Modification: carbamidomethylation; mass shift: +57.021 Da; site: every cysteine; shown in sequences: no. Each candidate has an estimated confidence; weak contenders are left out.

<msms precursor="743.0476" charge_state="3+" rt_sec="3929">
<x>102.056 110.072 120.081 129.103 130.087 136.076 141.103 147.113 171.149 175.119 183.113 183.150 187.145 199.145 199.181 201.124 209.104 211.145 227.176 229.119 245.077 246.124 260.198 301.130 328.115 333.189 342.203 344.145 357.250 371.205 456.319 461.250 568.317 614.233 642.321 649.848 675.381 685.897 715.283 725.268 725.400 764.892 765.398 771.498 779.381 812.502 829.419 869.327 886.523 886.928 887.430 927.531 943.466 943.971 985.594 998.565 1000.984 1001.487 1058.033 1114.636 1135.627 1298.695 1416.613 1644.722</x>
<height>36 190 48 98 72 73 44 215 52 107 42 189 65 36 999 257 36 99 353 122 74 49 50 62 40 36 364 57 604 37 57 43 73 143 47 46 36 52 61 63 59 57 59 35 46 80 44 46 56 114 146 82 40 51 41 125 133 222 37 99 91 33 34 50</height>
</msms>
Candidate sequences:
1) LLDIDETEYHADGGK(gg)VPIK (prob. 99%)
Modified residues: a diglycine remnant of ubiquitin on K15 | Theoretical neutral mass: 2226.1168 Da | Error: +1.9 ppm | Intensity explained: 78% | Backbone bonds with an ion: 14 of 18 | Measured neutral mass: 2226.121 Da
Peak labels: 199.181 a2; 357.250 y3; 342.203 b3; 227.176 b2; 201.124 internal-LD-CO; 1001.487 y17++ M+1; 147.113 y1; 110.072 imm(H); 183.150 internal-PI-CO; 887.430 y15++ M+1; 1000.984 y17++; 998.565 y9; 229.119 internal-LD; 886.928 y15++; 211.145 internal-PI; 129.103 y1-H2O; 1135.627 y10; 927.531 y8; 812.502 y7; 245.077 internal-DE; 568.317 y10++; 136.076 imm(Y); 130.087 y1-NH3; 301.130 internal-YH; 765.398 y13++ M+1; 344.145 internal-DID; 456.319 y4; 764.892 y13++; 943.971 y16++ M+1; 260.198 y2; 649.848 y11++; 829.419 y14++; 943.466 y16++; 209.104 internal-HA; 102.056 imm(E); 1298.695 y11

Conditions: The sample derives from Homo sapiens. Sample conditions: strain: U2OS; material: cells; treatment: MG132 (proteasome inhibitor); dose: 10 µM; time: 4 h; medium: DMEM with 10% fetal bovine serum; extract: diGly (K-ε-GG) antibody enrichment; fraction: pool P2. For digestion, trypsin was used. Instrument used: Q Exactive. Fragmentation used: HCD.